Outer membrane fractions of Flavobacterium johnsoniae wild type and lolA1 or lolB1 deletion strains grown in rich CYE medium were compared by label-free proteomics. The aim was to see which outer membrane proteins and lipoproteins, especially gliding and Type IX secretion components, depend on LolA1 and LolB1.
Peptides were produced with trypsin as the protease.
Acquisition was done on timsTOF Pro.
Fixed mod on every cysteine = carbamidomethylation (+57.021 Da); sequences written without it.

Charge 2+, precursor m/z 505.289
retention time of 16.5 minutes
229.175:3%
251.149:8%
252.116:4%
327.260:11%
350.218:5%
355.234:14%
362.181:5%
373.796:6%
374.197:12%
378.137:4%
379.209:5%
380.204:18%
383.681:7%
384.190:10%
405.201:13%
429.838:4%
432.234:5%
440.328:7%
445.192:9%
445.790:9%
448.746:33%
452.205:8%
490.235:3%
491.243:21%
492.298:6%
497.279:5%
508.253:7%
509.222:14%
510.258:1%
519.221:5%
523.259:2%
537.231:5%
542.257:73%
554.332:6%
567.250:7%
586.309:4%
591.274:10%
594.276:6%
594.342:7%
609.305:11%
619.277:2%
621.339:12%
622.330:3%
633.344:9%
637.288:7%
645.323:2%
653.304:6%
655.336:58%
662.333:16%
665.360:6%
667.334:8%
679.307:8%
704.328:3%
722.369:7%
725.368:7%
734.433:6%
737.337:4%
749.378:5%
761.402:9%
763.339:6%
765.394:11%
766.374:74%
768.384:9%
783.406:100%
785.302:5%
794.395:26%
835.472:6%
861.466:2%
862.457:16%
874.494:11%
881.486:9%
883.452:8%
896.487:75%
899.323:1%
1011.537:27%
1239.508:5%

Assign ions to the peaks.
y3 405.20
y4 542.26
y5 655.34
y6 783.41
y7 896.49
y7^2+ 448.75
b3 355.23
b6 734.43
b7^2+ 432.23
y6-H2O 765.39
y6-NH3 766.37
internal QLH 379.21
internal QLHE 508.25

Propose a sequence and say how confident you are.
IIQLHEEK - 0.99
Likely co-fragmented peptide: HLVSVEEAK, charge 2, m/z 506.28; its peaks: b2 251.15, b3 350.22, y6 662.33, b6 665.36, y7 761.40, y8 874.49